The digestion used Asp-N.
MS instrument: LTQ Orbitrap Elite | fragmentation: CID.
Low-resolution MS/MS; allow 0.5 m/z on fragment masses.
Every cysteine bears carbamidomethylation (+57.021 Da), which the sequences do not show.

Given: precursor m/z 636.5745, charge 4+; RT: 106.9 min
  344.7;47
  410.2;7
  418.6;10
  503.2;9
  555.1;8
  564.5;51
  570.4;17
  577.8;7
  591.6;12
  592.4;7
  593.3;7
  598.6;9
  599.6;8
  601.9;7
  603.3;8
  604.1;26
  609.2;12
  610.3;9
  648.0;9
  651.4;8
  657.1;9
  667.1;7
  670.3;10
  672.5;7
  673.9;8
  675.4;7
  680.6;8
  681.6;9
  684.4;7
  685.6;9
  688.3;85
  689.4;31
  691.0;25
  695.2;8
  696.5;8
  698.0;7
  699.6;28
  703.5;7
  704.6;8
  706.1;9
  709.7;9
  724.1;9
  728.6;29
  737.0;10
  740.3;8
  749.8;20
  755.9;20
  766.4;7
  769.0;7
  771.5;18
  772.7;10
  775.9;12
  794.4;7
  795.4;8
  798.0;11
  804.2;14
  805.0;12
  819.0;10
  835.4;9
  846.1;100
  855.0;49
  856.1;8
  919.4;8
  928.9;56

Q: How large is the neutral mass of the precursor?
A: First m/z − 1.00728, then × 4: 2542.269 Da.

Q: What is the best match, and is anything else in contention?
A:
- DKNLQEFEEKFQATFPLKAPY - firm, 99%

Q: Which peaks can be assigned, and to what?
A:
ion	m/z
y(5)	591.6
y(6)	688.3
y(6)++	344.7
y(7)++	418.6
y(12)++	706.1
b(6)	728.6
b(12)++	769.0
b(14)++	855.0
b(15)++	928.9
b(14)-H2O++	846.1
y(6) iso1	689.4

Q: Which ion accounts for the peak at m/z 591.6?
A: Assignment for m/z 591.6: y(5), i.e. the last 5 residues (LKAPY), charge 1+.